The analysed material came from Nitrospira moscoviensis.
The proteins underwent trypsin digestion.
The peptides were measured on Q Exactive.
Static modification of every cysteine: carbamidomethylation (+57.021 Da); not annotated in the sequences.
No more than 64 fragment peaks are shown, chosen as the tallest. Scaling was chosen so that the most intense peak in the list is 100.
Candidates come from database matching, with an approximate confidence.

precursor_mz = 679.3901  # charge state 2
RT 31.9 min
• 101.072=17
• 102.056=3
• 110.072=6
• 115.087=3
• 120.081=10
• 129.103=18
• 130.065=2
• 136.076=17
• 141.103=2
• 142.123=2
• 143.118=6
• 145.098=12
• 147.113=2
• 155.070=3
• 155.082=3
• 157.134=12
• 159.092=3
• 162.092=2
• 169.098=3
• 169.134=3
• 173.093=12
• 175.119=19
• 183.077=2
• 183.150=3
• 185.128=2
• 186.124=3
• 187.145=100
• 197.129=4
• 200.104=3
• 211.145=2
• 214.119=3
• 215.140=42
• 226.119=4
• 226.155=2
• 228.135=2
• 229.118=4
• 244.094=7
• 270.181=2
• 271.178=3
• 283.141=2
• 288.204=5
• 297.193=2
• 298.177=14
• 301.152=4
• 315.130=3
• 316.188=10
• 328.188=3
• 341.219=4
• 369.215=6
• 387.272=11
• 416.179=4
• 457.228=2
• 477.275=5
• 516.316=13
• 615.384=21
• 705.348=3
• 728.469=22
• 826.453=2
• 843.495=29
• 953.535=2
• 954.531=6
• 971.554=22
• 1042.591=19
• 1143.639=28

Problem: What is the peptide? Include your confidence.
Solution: TLTAQDIVEVIR
Confidence in the match: firm, 99%

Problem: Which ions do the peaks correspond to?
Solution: y1 (175.119), y2 (288.204), y3 (387.272), y4 (516.316), y5 (615.384), y6 (728.469), y7 (843.495), y8 (971.554), y9 (1042.591), y10 (1143.639), b2 (215.140), b3 (316.188), y2-NH3 (271.178), y8-H2O (953.535), y8-NH3 (954.531), y8-H2O++ (477.275), b2-H2O (197.129), b3-H2O (298.177), b4-H2O (369.215), a2 (187.145), internal TA-CO (145.098), internal TA-H2O (155.082), internal TA (173.093), internal AQ (200.104), internal DI (229.118), internal QD (244.094), internal TAQ-H2O (283.141), internal TAQ (301.152), internal AQD (315.130), internal DIV (328.188), internal TAQD (416.179), internal DIVE (457.228), Q immonium (101.072), E immonium (102.056)

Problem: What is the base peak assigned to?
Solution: The peak at m/z 187.145 belongs to a2, i.e. the first 2 residues (TL), charge 1+, minus CO.